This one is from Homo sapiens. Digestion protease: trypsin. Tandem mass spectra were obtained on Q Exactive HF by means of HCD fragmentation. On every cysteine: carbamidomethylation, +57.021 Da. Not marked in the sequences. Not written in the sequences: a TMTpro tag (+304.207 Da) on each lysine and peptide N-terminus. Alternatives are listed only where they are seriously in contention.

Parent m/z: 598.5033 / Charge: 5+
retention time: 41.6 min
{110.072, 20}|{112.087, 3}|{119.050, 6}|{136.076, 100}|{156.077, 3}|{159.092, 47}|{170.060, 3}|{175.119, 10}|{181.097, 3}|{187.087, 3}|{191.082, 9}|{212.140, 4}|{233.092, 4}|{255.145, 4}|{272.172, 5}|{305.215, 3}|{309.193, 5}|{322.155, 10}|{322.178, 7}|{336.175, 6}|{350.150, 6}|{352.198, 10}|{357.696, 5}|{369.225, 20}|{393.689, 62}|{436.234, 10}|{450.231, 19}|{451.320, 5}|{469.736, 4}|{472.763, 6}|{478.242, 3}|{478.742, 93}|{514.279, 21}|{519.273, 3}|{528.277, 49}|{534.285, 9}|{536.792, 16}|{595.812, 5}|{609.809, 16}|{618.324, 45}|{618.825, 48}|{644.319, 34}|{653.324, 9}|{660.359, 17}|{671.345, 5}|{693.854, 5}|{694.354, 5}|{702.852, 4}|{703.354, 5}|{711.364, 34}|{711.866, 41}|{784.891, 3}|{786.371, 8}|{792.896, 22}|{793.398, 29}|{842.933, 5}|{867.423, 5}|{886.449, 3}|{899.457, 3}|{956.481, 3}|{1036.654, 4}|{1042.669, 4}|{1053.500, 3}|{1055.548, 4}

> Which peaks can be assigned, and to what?
y1+ (175.119); y2+ (272.172); y3+ (369.225); y6+ (660.359); y8++ (472.763); y9++ (536.792); y10++ (618.324); y11++ (711.364); y12++ (792.896); b2+ (534.285); b3+ (671.345); b3++ (336.175); b4+ (786.371); b4++ (393.689); b5+ (899.457); b5++ (450.231); b6+ (956.481); b6++ (478.742); b7+ (1055.548); b7++ (528.277); b8++ (609.809); b9++ (653.324); b10++ (702.852); y2-NH3+ (255.145); y3-NH3+ (352.198); b6-H2O++ (469.736); b7-H2O++ (519.273); b9-H2O++ (644.319); b10-H2O++ (693.854); YW-CO internal (322.155); YW internal (350.150); imm H (110.072); imm R-NH3 (112.087); imm Y (136.076); imm W (159.092); cleaved tag (305.215); y10++ iso1 (618.825); b10-H2O++ iso1 (694.354); b10++ iso1 (703.354); y11++ iso1 (711.866); y12++ iso1 (793.398)

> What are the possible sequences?
NDHDIGVYSVYWYQQRPGHPPR
Estimated probability: 99%

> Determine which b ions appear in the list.
b2, b3, b4, b5, b6, b7, b8, b9 and b10.

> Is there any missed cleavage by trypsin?
No.